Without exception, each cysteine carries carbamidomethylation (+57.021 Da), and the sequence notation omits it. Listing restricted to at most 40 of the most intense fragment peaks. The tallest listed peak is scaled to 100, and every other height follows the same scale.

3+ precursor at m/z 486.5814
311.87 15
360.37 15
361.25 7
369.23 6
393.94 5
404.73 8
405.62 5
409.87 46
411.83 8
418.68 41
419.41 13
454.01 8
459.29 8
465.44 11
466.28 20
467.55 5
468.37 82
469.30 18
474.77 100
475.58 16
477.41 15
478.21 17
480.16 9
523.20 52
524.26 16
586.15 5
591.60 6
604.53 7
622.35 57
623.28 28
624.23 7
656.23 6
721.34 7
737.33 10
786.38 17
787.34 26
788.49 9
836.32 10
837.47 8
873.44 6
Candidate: KDSGFTTVVGDGFK
P(correct): 0.90
Next best: nothing close
PTMs: none | Elemental formula: C65H100N16O22 | Error: +1.8 ppm | Protein match: 23 kDa subunit of oxygen evolving system of photosystem II (KP509_27G052700, A0A8T2RIV1) | Location: 158-171 | Protein's organism: Ceratopteris richardii
Explained peaks: 468.37: b9^2+; 622.35: y6; 523.20: y5; 409.87: b8-H2O^2+; 418.68: b8^2+; 623.28: y6 M+1; 466.28: y4; 524.26: y5 M+1; 360.37: b7-H2O^2+; 311.87: y6^2+; 737.33: b7; 836.32: b8; 459.29: b9-H2O^2+; 411.83: y8^2+; 721.34: y7; 369.23: b7^2+

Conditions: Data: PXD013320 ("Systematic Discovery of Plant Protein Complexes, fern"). Source species: Ceratopteris richardii. Recorded for this sample: run type: fraction series; material: frond extract; extract: native extract, size exclusion chromatography. The protein sample was treated with trypsin for digestion. Spectrometer: Orbitrap Fusion. Low-resolution MS/MS; allow 0.5 m/z on fragment masses.